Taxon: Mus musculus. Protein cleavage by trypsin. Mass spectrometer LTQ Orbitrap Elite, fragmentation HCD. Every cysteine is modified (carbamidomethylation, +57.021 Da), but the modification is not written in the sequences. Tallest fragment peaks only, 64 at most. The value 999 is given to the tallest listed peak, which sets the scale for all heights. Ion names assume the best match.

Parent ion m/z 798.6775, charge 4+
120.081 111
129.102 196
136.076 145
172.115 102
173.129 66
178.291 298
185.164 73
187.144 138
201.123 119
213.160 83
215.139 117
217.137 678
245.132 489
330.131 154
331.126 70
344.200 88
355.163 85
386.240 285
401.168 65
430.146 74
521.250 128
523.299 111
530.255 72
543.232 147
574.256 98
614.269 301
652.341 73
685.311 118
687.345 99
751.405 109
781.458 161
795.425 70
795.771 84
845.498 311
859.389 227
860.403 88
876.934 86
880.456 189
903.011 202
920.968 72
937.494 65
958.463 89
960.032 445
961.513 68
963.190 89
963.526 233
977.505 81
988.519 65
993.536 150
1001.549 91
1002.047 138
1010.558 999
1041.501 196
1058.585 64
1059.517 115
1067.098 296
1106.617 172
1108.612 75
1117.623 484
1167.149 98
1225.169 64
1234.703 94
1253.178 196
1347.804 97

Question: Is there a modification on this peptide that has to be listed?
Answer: Nope.

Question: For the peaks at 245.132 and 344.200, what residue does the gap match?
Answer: Peak-to-peak difference 99.068; matches valine (V), residue mass 99.068.

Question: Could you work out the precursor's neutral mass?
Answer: By the relation M = (m/z − 1.00728) × 4, M is 3190.681 Da.

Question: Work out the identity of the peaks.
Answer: y4 at 386.24 | y5 at 523.30 | y6 at 652.34 | y7 at 751.41 | y8 at 880.46 | y9 at 993.54 | y10 at 1106.62 | y11 at 1234.70 | y12 at 1347.80 | y14++ at 781.46 | y16++ at 845.50 | y17++ at 903.01 | y18++ at 960.03 | y19++ at 1010.56 | y20++ at 1067.10 | y21++ at 1117.62 | y22++ at 1167.15 | y24++ at 1253.18 | b2 at 245.13 | b3 at 344.20 | b5 at 574.26 | b6 at 687.35 | b8 at 859.39 | b9 at 958.46 | b10 at 1059.52 | y1-H2O at 129.10 | y2-NH3 at 201.12 | y19-H2O++ at 1001.55 | y19-NH3++ at 1002.05 | y20-NH3++ at 1058.59 | y21-H2O++ at 1108.61 | b10-H2O at 1041.50 | a2 at 217.14 | internal LV-CO at 185.16 | internal TI-CO at 187.14 | internal LV at 213.16 | internal TI at 215.14 | internal VDD at 330.13 | internal TND at 331.13 | internal DDIG at 401.17

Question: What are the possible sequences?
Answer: MLVDDIGDVTITNDGATILKLLEVEHPAAK
ID confidence: secure, 99%

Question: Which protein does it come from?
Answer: T-complex protein 1 subunit alpha (Tcp1, P11983), residues 44 to 73.

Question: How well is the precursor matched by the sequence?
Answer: The expected m/z is 798.6772, making the error +0.4 ppm.

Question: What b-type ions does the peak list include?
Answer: b2, b3, b5, b6, b8, b9 and b10.

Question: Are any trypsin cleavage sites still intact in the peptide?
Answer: Uncut after K20; total 1.